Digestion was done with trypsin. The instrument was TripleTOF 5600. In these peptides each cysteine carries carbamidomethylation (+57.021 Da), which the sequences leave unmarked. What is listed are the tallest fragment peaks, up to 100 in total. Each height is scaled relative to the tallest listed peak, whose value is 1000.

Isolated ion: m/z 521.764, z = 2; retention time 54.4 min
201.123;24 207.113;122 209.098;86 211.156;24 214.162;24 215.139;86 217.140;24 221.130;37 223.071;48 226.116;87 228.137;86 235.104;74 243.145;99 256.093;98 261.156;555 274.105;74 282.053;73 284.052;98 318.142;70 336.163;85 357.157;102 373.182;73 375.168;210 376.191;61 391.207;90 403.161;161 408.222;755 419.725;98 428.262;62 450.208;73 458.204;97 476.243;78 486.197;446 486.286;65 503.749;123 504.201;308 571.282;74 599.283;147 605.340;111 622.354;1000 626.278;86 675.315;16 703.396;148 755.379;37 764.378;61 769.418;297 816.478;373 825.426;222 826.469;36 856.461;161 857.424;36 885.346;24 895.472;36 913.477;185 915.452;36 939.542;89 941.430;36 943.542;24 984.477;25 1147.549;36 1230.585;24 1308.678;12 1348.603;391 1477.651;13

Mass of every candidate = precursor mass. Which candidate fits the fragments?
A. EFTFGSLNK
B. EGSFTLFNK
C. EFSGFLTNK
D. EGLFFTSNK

Final answer: B, EGSFTLFNK. Matching b and y ions: 2 for A, 7 for B, 3 for C and 3 for D.

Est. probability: 99%
Annotated peaks:
261.156  y2
408.222  y3
622.354  y5
769.418  y6
856.461  y7
913.477  y8
274.105  b3
243.145  y2-18
605.340  y5-17
419.725  y7-18^2
895.472  y8-18
256.093  b3-18
403.161  b4-18
504.201  b5-18
215.139  internal TL